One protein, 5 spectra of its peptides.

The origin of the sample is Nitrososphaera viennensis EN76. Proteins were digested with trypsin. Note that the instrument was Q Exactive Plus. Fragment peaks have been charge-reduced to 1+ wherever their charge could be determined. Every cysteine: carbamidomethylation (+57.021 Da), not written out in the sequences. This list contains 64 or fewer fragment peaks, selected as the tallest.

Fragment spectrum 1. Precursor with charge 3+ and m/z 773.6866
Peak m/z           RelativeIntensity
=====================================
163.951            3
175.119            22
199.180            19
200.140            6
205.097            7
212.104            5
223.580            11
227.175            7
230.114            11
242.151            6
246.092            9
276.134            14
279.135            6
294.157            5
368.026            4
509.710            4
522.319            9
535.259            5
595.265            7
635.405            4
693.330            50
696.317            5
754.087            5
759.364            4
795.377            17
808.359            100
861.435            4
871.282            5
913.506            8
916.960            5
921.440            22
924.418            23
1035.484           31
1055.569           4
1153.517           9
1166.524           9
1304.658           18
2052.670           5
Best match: GVHWDTVETQMNIDGTSSWR
How sure: 99%
Identified fragments: 175.12 [y1], 212.10 [int(TQ-H2O)], 230.11 [int(TQ)], 246.09 [int(MN)], 294.16 [b3], 535.26 [y4], 595.27 [b5], 693.33 [y6], 696.32 [b6], 795.38 [b7], 808.36 [y7], 921.44 [y8], 924.42 [b8], 1035.48 [y9], 1153.52 [b10], 1166.52 [y10]

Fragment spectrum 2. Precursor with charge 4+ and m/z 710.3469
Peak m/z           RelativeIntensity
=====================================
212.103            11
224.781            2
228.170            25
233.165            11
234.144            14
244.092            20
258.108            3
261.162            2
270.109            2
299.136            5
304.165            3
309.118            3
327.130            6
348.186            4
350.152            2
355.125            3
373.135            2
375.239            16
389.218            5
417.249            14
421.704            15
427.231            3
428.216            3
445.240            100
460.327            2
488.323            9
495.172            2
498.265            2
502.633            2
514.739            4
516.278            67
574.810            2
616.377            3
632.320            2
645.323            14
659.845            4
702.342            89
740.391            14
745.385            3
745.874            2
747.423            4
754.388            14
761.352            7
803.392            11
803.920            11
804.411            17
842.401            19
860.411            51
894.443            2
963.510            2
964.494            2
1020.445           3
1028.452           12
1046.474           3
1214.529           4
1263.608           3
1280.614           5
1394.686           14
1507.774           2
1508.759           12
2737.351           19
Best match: VKFIQMTDKGDMLVGEGEGTGEAPNSK
How sure: 99%
Identified fragments: 212.10 [int(PN)], 228.17 [b2], 233.17 [int(FI-CO)], 234.14 [y2], 244.09 [int(GEG)], 258.11 [int(GEA)], 261.16 [int(FI)], 299.14 [int(PNS)], 348.19 [y3], 373.14 [int(GEGE)], 375.24 [b3], 389.22 [int(FIQ)], 421.70 [y9-H2O²⁺], 427.23 [y4-H2O], 428.22 [y4-NH3], 445.24 [y4], 460.33 [a4], 488.32 [b4], 498.27 [y5-H2O], 514.74 [y11-H2O²⁺], 516.28 [y5], 574.81 [b10²⁺], 616.38 [b5], 632.32 [b11²⁺], 645.32 [y6], 702.34 [y7], 745.39 [b13-H2O²⁺], 745.87 [b13-NH3²⁺], 747.42 [b6], 754.39 [b13²⁺], 803.39 [y8], 803.92 [b14²⁺], 842.40 [y9-H2O], 860.41 [y9], 963.51 [b8], 1028.45 [y11-H2O], 1046.47 [y11], 1214.53 [y13-H2O], 1394.69 [b12], 1507.77 [b13]

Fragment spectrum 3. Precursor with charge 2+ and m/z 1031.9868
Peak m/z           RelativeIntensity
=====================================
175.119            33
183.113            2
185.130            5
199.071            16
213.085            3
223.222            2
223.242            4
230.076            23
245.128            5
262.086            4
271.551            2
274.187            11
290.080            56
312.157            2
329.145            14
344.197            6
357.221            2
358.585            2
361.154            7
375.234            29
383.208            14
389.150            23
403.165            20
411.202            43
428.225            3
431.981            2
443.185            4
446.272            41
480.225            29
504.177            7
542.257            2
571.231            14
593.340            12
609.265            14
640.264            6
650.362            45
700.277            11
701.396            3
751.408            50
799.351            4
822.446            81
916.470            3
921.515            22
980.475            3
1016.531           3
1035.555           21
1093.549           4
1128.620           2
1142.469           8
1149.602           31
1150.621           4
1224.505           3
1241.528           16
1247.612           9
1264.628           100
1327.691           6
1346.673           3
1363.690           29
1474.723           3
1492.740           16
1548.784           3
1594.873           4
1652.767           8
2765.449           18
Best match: (pyro)-QWICEVDNNVATGFATVR
How sure: 99%
Identified fragments: 175.12 [y1], 230.08 [int(DN)], 262.09 [int(CE-CO)], 274.19 [y2], 290.08 [int(CE)], 329.15 [int(VDN)], 357.22 [y3-H2O], 375.23 [y3], 383.21 [a3], 389.15 [int(CEV)], 403.17 [int(ICE)], 411.20 [b3], 446.27 [y4], 504.18 [int(CEVD)], 571.23 [b4], 593.34 [y5], 650.36 [y6], 700.28 [b5], 751.41 [y7], 799.35 [b6], 822.45 [y8], 921.52 [y9], 1035.56 [y10], 1149.60 [y11], 1224.51 [b10-NH3], 1241.53 [b10], 1247.61 [y12-NH3], 1264.63 [y12], 1346.67 [y13-NH3], 1363.69 [y13], 1474.72 [y14-H2O], 1492.74 [y14], 1652.77 [y15]

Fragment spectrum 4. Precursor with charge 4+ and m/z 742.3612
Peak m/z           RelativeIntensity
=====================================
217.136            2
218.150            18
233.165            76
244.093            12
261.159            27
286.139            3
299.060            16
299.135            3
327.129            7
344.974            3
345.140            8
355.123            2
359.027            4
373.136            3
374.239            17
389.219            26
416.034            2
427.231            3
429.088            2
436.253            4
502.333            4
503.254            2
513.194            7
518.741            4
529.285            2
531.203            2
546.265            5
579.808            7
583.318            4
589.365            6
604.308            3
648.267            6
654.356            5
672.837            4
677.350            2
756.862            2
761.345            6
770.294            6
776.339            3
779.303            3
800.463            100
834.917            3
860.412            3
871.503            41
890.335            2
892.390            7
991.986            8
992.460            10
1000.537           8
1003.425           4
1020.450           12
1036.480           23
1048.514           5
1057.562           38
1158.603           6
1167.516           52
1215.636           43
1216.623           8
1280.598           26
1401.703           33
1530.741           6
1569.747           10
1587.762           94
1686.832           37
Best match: FIQMTDKGDMLVGEGEGTGEAPNSKGVAK
How sure: 99%
Identified fragments: 218.15 [y2], 233.17 [a2], 244.09 [int(GEG)], 261.16 [b2], 286.14 [int(VGE)], 299.14 [int(PNS)], 345.14 [int(GEGT)], 373.14 [int(GEGE)], 374.24 [y4], 389.22 [b3], 427.23 [int(PNSK)], 436.25 [y9²⁺], 502.33 [y5], 518.74 [b9²⁺], 529.29 [y11²⁺], 579.81 [y12²⁺], 583.32 [int(PNSKGV)], 589.37 [y6], 672.84 [y14²⁺], 756.86 [y16-H2O²⁺], 800.46 [y8], 834.92 [y18-H2O²⁺], 871.50 [y9], 1000.54 [y10], 1036.48 [b9], 1057.56 [y11], 1158.60 [y12], 1167.52 [b10], 1215.64 [y13], 1280.60 [b11], 1401.70 [y15], 1530.74 [y16], 1569.75 [y17-H2O], 1587.76 [y17], 1686.83 [y18]

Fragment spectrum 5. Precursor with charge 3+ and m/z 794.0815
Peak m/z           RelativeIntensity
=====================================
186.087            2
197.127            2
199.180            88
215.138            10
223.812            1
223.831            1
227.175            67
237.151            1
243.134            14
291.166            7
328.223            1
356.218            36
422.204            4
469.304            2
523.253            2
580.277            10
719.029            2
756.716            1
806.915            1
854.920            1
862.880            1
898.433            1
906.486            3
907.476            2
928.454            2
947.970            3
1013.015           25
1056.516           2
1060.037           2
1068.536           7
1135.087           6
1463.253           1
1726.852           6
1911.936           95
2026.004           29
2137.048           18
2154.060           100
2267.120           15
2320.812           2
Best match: ILEIGQNGIRTEFSNKGTMSGK
How sure: 99%
Identified fragments: 186.09 [int(GQ)], 199.18 [a2], 215.14 [int(LE-CO)], 227.18 [b2], 243.13 [int(LE)], 291.17 [y3], 328.22 [a3], 356.22 [b3], 422.20 [y4], 469.30 [b4], 523.25 [y5], 580.28 [y6], 806.92 [y15²⁺], 854.92 [y16-H2O²⁺], 1013.02 [y19²⁺], 1056.52 [y10], 1068.54 [y20-H2O²⁺], 1726.85 [y16], 1911.94 [y18], 2137.05 [y20-NH3], 2154.06 [y20], 2267.12 [y21]

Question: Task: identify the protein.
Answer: Uncharacterized protein (NVIE_026960, A0A060HND6).

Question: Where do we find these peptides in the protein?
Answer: ILEIGQNGIRTEFSNKGTMSGK (25-46), GVHWDTVETQMNIDGTSSWR (49-68), VKFIQMTDKGDMLVGEGEGTGEAPNSK (69-95), FIQMTDKGDMLVGEGEGTGEAPNSKGVAK (71-99), QWICEVDNNVATGFATVR (120-137).

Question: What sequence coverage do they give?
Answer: 91 of 141 residues, which is 65%.